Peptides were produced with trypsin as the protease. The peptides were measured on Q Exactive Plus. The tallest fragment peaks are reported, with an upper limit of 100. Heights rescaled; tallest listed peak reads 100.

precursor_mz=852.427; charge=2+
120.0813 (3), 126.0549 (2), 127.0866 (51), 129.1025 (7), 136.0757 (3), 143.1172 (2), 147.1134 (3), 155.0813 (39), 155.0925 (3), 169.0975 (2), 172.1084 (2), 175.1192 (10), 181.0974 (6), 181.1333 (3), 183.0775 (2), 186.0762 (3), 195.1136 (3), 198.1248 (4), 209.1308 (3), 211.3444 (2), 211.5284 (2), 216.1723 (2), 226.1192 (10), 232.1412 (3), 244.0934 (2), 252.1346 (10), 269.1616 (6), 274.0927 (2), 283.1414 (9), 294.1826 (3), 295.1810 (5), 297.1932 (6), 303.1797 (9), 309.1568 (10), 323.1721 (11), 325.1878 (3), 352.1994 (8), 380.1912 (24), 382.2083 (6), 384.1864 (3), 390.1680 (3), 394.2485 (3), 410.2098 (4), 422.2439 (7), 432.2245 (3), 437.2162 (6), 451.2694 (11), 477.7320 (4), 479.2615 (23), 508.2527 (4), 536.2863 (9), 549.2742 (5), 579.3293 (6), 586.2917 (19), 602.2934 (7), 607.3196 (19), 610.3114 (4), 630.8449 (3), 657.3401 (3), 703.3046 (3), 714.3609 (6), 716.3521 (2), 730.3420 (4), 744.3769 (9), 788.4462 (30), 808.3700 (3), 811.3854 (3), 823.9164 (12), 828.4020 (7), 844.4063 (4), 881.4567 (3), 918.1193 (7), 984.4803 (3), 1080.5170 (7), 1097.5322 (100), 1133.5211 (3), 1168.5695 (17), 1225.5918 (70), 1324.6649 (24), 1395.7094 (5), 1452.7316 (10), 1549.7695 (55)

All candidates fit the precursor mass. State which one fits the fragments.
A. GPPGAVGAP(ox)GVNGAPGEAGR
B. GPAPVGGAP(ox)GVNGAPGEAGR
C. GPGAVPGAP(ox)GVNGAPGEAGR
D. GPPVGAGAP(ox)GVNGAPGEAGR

A

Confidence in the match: 0.90
Marked peaks:
* 175.12 = y1
* 232.14 = y2
* 303.18 = y3
* 432.22 = y4
* 586.29 = y6
* 657.34 = y7
* 714.36 = y8
* 828.40 = y9
* 984.48 = y11
* 1097.53 = y12
* 549.27 = y12++
* 1168.57 = y13
* 1225.59 = y14
* 1324.66 = y15
* 1395.71 = y16
* 1452.73 = y17
* 1549.77 = y18
* 823.92 = y19++
* 155.08 = b2
* 252.13 = b3
* 309.16 = b4
* 380.19 = b5
* 479.26 = b6
* 536.29 = b7
* 607.32 = b8
* 811.39 = y9-NH3
* 1080.52 = y12-NH3
* 127.09 = a2
* 352.20 = a5
* 451.27 = a6
* 579.33 = a8
* 169.10 = int. AP
* 195.11 = int. PP
* 226.12 = int. PGA
* 283.14 = int. GAPG
* 323.17 = int. PPGA
* 325.19 = int. PGAV
* 382.21 = int. PGAVG
* 384.19 = int. P(ox)GVN
* 422.24 = int. PPGAV